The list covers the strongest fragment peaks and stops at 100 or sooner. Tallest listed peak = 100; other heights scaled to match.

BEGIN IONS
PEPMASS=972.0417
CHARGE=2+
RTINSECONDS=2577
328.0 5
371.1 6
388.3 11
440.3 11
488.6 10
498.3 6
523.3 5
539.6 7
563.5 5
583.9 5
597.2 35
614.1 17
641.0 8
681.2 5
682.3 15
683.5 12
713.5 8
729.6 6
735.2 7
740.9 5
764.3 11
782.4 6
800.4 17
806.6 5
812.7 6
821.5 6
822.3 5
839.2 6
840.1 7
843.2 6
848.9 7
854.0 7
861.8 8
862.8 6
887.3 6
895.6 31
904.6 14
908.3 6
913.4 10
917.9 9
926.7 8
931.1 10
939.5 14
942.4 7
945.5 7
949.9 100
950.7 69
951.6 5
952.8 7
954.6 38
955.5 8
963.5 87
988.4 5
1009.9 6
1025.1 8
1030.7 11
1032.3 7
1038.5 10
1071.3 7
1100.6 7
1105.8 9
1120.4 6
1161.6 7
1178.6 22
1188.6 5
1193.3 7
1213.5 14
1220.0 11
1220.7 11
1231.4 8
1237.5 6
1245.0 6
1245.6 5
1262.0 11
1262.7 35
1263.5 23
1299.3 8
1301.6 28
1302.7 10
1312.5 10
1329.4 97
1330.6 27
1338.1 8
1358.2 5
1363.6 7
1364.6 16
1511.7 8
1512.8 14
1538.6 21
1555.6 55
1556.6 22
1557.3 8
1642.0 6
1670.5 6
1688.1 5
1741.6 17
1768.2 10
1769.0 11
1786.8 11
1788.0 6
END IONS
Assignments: 388.3 y3 +NVR, 614.1 y5 +PE, 800.4 y7 +SV, 913.4 y8 +L, 764.3 y13^2, 821.5 y14^2 +N, 1329.4 b12, 1555.6 b14 +PE, 371.1 y3-NH3, 597.2 y5-NH3, 782.4 y7-H2O, 1363.6 y12-NH3, 1213.5 b11-NH3, 1312.5 b12-NH3, 1538.6 b14-NH3, 1301.6 a12, 1556.6 b14 iso1
Sequences that fit:
  GIMNFTPIRLSVPENVR [99%]
Modified residues: none; Elemental formula: C86H143N25O24S; Theoretical neutral mass: 1942.0459 Da; Matched intensity: 27%; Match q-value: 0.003; From protein: Redox-sensing transcriptional repressor Rex (rex, A0A2T5I8B5); Protein positions: 172-188; Species: Trichococcus patagoniensis; Precursor neutral mass: 1942.069 Da; Order taken from the database: G1-M3, F5-R9, S11-V12, P13-E14, N15-R17

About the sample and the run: The biological material was derived from Trichococcus patagoniensis. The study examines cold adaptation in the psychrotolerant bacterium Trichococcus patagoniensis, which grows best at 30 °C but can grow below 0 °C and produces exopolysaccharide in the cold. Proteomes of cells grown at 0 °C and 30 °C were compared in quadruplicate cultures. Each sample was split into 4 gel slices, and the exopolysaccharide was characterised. Conditions of this sample: strain: DSM 18806T; material: cells; treatment: growth at 0 °C; extract: French press lysate, in-gel tryptic digest; fraction: gel slice d. Proteolysis was carried out with trypsin. The measurements used LTQ Orbitrap as the mass spectrometer and CID for fragmentation. MS2 resolution: low (0.5 m/z tolerance).